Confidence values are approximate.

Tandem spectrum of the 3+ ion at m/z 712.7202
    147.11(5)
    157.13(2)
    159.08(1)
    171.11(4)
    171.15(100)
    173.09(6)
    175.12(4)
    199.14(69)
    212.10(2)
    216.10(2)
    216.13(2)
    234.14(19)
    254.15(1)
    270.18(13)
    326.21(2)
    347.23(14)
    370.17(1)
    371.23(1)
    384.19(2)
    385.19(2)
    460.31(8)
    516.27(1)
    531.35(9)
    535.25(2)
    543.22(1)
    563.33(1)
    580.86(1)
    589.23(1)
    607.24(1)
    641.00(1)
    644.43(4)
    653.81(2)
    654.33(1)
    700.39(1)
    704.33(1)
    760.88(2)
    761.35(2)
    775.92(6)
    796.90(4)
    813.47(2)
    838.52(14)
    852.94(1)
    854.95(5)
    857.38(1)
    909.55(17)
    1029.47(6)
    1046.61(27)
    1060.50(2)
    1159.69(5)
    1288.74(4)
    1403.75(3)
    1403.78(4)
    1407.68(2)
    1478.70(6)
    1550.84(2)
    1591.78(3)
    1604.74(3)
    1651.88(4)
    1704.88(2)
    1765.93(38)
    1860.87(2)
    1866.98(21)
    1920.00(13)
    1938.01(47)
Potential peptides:
1) VVATGGTFDEIHAGHIALLSK, 99%
Modifications: none
Calculated monoisotopic mass: 2135.1375 Da
Protein: Phosphopantetheine adenylyltransferase (coaD, A0A060HFR0)
Position in protein: 6-26
Species: Nitrososphaera viennensis
Precursor neutral mass: 2135.139 Da
Order not fixed by the main ion series: G14-H15
Explained peaks: 147.11 is y1, 234.14 is y2, 347.23 is y3, 460.31 is y4, 531.35 is y5, 644.43 is y6, 838.52 is y8, 909.55 is y9, 1046.61 is y10, 1159.69 is y11, 1288.74 is y12, 1403.75 is y13, 1550.84 is y14, 775.92 is y14++, 1651.88 is y15, 854.95 is y16++, 1765.93 is y17, 1866.98 is y18, 1938.01 is y19, 199.14 is b2, 270.18 is b3, 371.23 is b4, 216.13 is y2-H2O, 1920.00 is y19-H2O, 171.15 is a2, 159.08 is internal-TG, 171.11 is internal-VA, 173.09 is internal-AT, 216.10 is internal-TGG

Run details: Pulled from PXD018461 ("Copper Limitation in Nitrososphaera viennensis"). The biological source of the sample is Nitrososphaera viennensis EN76. Recorded for this sample: strain: EN76; material: cells; treatment: copper limitation (TETA chelator); time: 13 days; extract: TRIzol protein extract. The digest was prepared with trypsin. Acquisition was done on Q Exactive Plus. The software merged each recognised isotope cluster into one peak at charge 1.